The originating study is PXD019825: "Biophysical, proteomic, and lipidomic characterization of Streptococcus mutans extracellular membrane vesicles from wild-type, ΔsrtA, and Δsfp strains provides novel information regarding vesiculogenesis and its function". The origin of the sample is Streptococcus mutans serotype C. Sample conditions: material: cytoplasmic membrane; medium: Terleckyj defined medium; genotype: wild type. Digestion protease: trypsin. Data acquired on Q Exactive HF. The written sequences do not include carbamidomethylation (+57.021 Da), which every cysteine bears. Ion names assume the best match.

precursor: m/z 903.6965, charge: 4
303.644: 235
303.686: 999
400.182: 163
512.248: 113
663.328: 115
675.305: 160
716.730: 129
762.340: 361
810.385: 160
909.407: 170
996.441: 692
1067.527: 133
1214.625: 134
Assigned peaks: {"400.182": "b4", "512.248": "y4", "675.305": "y5", "762.340": "y6", "909.407": "y7", "996.441": "y8"}
Peptide candidates:
- DGLNIVMTQEDLQLLKENTVDFVSFSYYSSR	tentative
Neutral mass: 3610.757 Da